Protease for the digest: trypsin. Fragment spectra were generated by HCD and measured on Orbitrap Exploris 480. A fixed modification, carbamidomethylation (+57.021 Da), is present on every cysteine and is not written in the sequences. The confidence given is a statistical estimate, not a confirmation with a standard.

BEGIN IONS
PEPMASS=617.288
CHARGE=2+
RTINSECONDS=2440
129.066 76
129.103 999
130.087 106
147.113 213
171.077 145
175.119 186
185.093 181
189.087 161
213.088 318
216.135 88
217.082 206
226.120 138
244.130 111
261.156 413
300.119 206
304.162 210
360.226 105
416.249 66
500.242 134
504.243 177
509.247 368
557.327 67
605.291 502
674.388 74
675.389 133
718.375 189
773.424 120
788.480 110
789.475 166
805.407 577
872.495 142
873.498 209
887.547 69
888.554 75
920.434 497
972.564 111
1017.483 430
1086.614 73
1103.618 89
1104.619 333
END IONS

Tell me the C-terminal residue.
Arginine (R).

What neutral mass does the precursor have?
With 1.00728 as the proton mass, (m/z − 1.00728) × 2 = 1232.561 Da.

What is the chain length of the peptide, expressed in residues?
The peptide has 11 residues.

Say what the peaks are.
y1 175.119; internal DP-CO 185.093; a2 189.087; internal DP 213.088; b2 217.082; internal PDS 300.119; y2 304.162; y9-H2O^2+ 500.242; y4 504.243; y9^2+ 509.247; y5 605.291; y6 718.375; y7 805.407; y8 920.434; y9 1017.483

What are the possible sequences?
1) TDPDSLTAEER (90%)

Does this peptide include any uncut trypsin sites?
No site was missed.

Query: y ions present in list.
y1, y2, y4, y5, y6, y7, y8 and y9.